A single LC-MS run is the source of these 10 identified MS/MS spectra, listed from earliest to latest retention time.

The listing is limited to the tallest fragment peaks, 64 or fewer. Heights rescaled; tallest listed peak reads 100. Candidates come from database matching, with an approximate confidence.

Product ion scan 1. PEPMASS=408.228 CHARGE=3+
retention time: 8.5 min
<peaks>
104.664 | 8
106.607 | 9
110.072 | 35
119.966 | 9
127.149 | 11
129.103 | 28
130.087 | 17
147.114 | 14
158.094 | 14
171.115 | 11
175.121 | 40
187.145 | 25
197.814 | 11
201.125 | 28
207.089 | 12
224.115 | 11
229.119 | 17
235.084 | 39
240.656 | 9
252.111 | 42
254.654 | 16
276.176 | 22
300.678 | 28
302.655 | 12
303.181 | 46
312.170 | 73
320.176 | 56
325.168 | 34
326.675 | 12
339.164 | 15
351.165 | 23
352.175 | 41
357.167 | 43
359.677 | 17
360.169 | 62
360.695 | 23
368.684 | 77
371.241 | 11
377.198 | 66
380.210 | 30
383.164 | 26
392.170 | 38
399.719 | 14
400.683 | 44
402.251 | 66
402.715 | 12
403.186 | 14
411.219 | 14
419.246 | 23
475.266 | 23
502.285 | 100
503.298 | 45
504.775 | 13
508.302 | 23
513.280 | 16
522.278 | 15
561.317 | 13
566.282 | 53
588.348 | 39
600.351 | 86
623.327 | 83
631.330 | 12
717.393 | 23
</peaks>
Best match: TLRHDPTVAGR (firm, 99%)
Elemental formula: C51H87N19O16 | Monoisotopic mass: 1221.6578 Da | Protein match: B12-binding domain-containing radical SAM protein (C3Y92_18920, A0A4P6HQX3) | Protein positions: 520-530
Explained peaks: 110.072 immonium H, 158.094 y1-NH3+, 175.121 y1+, 187.145 a2+, 254.654 b4++, 300.678 y6++, 303.181 y3+, 312.170 b5++, 360.695 b6++, 371.241 b3+, 402.251 y4+, 411.219 b7++, 503.298 y5+, 504.775 y9++, 508.302 b4+, 561.317 y10++, 600.351 y6+, 623.327 b5+

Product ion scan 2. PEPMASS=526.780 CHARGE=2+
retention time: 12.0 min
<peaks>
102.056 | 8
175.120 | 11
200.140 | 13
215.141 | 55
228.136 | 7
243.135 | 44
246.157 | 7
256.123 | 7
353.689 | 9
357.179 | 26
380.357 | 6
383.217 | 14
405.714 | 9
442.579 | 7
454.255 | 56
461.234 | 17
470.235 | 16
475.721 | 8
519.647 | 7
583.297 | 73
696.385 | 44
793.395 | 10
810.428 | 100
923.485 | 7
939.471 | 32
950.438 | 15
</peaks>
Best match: LENLEAHAR (firm, 99%)
Elemental formula: C44H73N15O15 | Monoisotopic mass: 1051.5411 Da | Protein match: Histidinol dehydrogenase (hisD, A0A4P6HKZ9) | Protein positions: 419-427
Explained peaks: 102.056 immonium E, 175.120 y1+, 200.140 internal NL-CO, 215.141 a2+, 228.136 internal NL, 243.135 b2+, 246.157 y2+, 357.179 b3+, 383.217 y3+, 405.714 y7++, 454.255 y4+, 461.234 y8-H2O++, 470.235 y8++, 583.297 y5+, 696.385 y6+, 793.395 y7-NH3+, 810.428 y7+, 939.471 y8+

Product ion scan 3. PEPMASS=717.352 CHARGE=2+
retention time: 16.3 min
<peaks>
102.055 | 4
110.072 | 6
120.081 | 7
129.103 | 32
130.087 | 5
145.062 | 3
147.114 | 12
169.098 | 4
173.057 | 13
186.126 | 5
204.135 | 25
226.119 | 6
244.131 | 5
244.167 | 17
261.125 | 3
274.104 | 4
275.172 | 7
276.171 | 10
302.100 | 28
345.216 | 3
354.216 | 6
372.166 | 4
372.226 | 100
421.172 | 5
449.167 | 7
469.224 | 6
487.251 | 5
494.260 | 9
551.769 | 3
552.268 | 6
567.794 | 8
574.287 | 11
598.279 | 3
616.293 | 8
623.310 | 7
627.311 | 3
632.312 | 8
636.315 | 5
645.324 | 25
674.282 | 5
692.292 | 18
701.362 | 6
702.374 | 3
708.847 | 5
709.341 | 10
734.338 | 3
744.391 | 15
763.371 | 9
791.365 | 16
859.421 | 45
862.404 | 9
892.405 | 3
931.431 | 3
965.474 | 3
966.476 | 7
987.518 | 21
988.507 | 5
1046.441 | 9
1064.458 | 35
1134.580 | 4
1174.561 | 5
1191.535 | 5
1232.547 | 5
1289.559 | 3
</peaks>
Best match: YPAHYTPGMATPK (good, 90%)
Elemental formula: C66H96N16O18S | Monoisotopic mass: 1432.6809 Da | Protein match: Flagellar assembly factor FliW (fliW, A0A4P6HIB4) | Protein positions: 138-150
Explained peaks: 110.072 immonium H, 129.103 y1-H2O+, 130.087 y1-NH3+, 147.114 y1+, 244.167 y2+, 261.125 b2+, 345.216 y3+, 469.224 b4+, 551.769 y10++, 627.311 y12-NH3++, 701.362 y7+, 708.847 precursor-NH3++, 965.474 y9+

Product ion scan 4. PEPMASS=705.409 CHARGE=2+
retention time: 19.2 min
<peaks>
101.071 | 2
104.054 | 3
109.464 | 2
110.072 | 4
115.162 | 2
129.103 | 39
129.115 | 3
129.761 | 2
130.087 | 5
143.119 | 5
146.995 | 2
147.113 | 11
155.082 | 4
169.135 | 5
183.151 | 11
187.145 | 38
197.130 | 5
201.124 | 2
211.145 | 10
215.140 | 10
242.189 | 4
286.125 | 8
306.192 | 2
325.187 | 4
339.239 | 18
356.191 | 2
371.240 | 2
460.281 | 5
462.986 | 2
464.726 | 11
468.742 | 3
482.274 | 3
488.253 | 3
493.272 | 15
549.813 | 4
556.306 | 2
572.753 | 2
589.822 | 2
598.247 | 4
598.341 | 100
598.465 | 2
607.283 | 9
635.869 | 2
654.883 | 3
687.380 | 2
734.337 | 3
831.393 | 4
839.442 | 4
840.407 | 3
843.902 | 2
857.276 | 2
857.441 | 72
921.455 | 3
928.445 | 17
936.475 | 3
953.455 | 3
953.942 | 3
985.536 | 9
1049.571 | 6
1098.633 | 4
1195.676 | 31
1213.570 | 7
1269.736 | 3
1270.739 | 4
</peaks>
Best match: TIPLKPNADEALK (firm, 99%)
Elemental formula: C63H108N16O20 | Monoisotopic mass: 1408.7926 Da | Protein match: Acetyl-coenzyme A synthetase (acs, A0A4P6HJB5) | Protein positions: 205-217
Explained peaks: 129.103 y1-H2O+, 130.087 y1-NH3+, 147.113 y1+, 183.151 internal IP-CO, 187.145 a2+, 197.130 b2-H2O+, 211.145 internal IP, 215.140 b2+, 242.189 y2-H2O+, 339.239 internal PLK, 460.281 y4+, 493.272 y9++, 549.813 y10++, 589.822 y11-NH3++, 598.247 internal PNADEA, 598.341 y11++, 654.883 y12++, 840.407 y8-NH3+, 857.441 y8+, 985.536 y9+, 1195.676 y11+

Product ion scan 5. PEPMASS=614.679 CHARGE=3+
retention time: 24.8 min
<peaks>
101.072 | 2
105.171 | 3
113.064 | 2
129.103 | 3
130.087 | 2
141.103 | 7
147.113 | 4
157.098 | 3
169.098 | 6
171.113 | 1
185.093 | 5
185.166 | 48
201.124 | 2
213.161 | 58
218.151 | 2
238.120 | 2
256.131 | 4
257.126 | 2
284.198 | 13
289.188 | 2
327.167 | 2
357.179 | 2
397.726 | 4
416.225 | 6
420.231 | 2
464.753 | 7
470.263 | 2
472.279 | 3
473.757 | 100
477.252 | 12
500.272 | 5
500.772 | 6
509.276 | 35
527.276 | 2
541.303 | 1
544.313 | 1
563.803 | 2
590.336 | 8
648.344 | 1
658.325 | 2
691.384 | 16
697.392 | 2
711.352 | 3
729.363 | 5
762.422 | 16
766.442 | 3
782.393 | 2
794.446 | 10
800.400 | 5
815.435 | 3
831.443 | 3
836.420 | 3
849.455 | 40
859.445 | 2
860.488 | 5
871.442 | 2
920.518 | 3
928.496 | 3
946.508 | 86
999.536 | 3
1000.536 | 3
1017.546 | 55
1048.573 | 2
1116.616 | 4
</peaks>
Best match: VLWRPNPGQPPQPLDK (good, 90%)
Elemental formula: C85H132N24O22 | Monoisotopic mass: 1840.9948 Da | Protein match: DNA repair protein RecN (C3Y92_00310, A0A4P6HG89) | Protein positions: 402-417
Explained peaks: 101.072 immonium Q, 129.103 y1-H2O+, 130.087 y1-NH3+, 147.113 y1+, 185.166 a2+, 213.161 b2+, 397.726 y7++, 472.279 y4+, 697.392 y6+, 766.442 b6+, 794.446 y7+, 815.435 y14++, 920.518 b8+, 1048.573 b9+
Probable second peptide in the scan: LVAPSATLGMAAK, 2+, precursor 615.35. Ions: 218.151 y2+, 284.198 b3+, 289.188 y3+, 420.231 y4+, 477.252 y5+, 590.336 y6+, 691.384 y7+, 762.422 y8+, 849.455 y9+, 946.508 y10+, 1017.546 y11+, 1116.616 y12+

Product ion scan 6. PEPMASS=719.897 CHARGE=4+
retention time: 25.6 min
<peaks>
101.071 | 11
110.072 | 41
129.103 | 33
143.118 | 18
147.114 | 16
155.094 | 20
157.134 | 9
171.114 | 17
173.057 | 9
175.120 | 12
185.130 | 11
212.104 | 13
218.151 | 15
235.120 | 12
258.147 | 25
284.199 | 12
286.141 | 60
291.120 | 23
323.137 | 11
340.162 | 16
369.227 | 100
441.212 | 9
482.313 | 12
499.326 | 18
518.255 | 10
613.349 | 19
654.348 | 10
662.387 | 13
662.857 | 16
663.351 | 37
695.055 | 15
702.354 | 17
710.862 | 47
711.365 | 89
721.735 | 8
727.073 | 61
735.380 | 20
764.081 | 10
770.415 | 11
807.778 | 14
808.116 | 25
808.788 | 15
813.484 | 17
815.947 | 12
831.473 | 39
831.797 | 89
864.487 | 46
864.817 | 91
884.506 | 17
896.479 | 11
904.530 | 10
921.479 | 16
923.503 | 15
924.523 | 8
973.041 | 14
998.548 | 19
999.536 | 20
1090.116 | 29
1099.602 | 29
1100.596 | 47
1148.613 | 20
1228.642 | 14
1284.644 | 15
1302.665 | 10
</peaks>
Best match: DGIVALEPHVSKPEQSATLNKYPAIAK (good, 90%)
Elemental formula: C129H210N34O40 | Monoisotopic mass: 2875.5444 Da | Protein match: Flagellar motor stator protein MotA (motA, A0A4P6HNI5) | Protein positions: 92-118
Explained peaks: 101.071 immonium Q, 110.072 immonium H, 129.103 y1-H2O+, 147.114 y1+, 173.057 b2+, 218.151 y2+, 258.147 a3+, 284.199 internal IVA, 286.141 b3+, 499.326 y5+, 662.387 y6+, 727.073 y20+++, 807.778 y22+++, 808.116 y22+++ isotope, 815.947 y15++, 864.487 y24+++, 864.817 y24+++ isotope, 904.530 y8+, 921.479 b18-H2O++, 923.503 y17++, 973.041 y18++, 1090.116 y20++
Probable second peptide in the scan: NPQTNASIMLPPR, 2+, precursor 719.88. Ions: 175.120 y1+, 212.104 b2+, 340.162 b3+, 369.227 y3+, 441.212 b4+, 482.313 y4+, 613.349 y5+, 884.506 y8+, 998.548 y9+, 1099.602 y10+

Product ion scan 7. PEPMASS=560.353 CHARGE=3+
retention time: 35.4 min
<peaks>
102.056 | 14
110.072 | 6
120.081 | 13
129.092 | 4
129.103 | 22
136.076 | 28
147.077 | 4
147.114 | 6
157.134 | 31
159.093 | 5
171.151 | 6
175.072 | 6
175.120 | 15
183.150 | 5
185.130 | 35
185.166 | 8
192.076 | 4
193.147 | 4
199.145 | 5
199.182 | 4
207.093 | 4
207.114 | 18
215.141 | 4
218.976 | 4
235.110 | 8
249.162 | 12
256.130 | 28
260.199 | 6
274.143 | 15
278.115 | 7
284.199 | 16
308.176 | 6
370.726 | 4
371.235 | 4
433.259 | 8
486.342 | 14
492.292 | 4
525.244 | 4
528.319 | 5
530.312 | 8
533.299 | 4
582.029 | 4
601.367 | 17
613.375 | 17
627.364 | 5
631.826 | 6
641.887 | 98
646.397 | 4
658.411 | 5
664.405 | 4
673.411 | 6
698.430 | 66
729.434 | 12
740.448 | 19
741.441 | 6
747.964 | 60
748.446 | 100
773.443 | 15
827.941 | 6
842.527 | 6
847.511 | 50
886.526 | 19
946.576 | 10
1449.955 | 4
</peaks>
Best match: AIVLGGLTGLVGRPLSR (good, 90%)
Elemental formula: C75H135N23O20 | Monoisotopic mass: 1678.0254 Da | Protein match: dTDP-4-dehydrorhamnose reductase (rfbD, A0A4P6HS07) | Protein positions: 10-26
Explained peaks: 157.134 a2+, 175.120 y1+, 185.130 b2+, 284.199 b3+, 528.319 y10++, 613.375 y12++, 641.887 y13++, 698.430 y14++, 747.964 y15++
Probable second peptide in the scan: SSVVFDVLVR, 2+, precursor 560.82. Ions: 175.072 b2+, 274.143 b3+, 486.342 y4+, 601.367 y5+, 847.511 y7+, 946.576 y8+

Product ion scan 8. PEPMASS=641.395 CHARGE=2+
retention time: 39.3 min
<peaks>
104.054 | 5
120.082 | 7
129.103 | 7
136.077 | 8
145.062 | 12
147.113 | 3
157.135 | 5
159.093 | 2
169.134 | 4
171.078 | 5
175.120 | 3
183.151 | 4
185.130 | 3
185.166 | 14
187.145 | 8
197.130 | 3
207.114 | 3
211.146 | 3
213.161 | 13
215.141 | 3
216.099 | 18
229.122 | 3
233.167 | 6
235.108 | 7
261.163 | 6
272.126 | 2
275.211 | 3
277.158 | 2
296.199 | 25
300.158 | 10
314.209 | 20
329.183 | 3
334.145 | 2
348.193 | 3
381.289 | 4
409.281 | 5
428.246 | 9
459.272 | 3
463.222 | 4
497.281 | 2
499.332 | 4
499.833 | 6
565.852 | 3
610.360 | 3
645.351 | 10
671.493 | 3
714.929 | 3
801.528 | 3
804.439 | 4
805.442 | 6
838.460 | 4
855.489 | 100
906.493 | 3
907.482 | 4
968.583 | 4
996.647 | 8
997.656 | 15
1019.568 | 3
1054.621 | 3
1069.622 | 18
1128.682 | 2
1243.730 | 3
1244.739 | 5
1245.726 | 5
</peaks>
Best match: LVTIPIWGQVR (firm, 99%)
Elemental formula: C61H100N16O14 | Monoisotopic mass: 1280.7605 Da | Protein match: Putative tRNA (cytidine(34)-2'-O)-methyltransferase (C3Y92_13060, A0A4P6HN94) | Protein positions: 121-131
Explained peaks: 159.093 immonium W, 175.120 y1+, 183.151 internal IP-CO, 185.166 a2+, 187.145 internal TI-CO, 197.130 internal TI-H2O, 211.146 internal IP, 213.161 b2+, 215.141 internal TI, 296.199 b3-H2O+, 314.209 b3+, 409.281 b4-H2O+, 428.246 y7++, 459.272 y4+, 645.351 y5+, 838.460 y7-NH3+, 855.489 y7+, 1069.622 y9+

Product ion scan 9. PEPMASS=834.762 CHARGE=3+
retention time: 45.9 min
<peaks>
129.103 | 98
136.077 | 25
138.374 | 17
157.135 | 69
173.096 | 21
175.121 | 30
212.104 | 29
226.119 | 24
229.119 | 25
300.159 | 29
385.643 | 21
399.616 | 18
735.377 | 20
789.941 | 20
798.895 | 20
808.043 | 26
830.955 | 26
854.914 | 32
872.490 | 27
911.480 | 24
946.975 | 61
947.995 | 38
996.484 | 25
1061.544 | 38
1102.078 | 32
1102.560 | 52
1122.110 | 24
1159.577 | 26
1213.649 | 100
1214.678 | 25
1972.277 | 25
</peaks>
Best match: AIDPNVALEDEMGFKLAVEDLGR (good, 90%)
Elemental formula: C109H176N28O37S | Monoisotopic mass: 2501.2472 Da | Protein match: Transcription termination/antitermination protein NusA (nusA, A0A4P6HLR2) | Protein positions: 83-105
Explained peaks: 157.135 a2+, 175.121 y1+, 300.159 b3+, 854.914 y15++, 872.490 y8+, 911.480 y16++, 946.975 y17++, 1102.078 y20++, 1159.577 y21++

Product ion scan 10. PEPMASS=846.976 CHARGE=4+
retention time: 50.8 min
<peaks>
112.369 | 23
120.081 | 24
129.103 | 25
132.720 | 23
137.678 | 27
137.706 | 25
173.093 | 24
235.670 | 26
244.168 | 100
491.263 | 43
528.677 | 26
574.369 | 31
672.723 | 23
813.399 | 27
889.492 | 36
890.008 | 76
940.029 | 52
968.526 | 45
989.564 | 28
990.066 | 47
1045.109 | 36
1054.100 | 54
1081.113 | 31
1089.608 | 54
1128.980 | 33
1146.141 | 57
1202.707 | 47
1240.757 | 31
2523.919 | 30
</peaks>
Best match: EAGGTAVINPALLAEVTGLTEHPVVLLGRFDPK (good, 90%)
Elemental formula: C153H250N40O46 | Monoisotopic mass: 3383.8453 Da | Protein match: Glycine--tRNA ligase beta subunit (glyS, A0A4P6HJZ1) | Protein positions: 234-266
Explained peaks: 120.081 immonium F, 129.103 y1-H2O+, 173.093 a2+, 244.168 y2+, 813.399 b9+, 889.492 y16++, 940.029 y17++, 989.564 y18++, 990.066 y18++ isotope, 1054.100 y19++, 1081.113 y20-NH3++, 1089.608 y20++, 1146.141 y21++, 1202.707 y22++, 1240.757 y11+

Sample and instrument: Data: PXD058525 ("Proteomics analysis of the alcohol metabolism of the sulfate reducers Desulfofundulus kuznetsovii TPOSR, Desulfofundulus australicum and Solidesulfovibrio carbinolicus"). Label-free proteomics of sulfate-reducing bacteria grown on different alcohols as electron donors, with lactate as a non-alcohol control, to identify the alcohol dehydrogenases and aldehyde oxidoreductases used. Desulfofundulus kuznetsovii TPOSR was grown on methanol, ethanol, propanediols, butanol, pentanol and heptanol, with and without cobalt and vitamin B12. Desulfofundulus australicum and Solidesulfovibrio carbinolicus were grown on methanol, ethanol and lactate, in biological triplicates. Digested with trypsin. Acquisition: HCD on Orbitrap Exploris 480.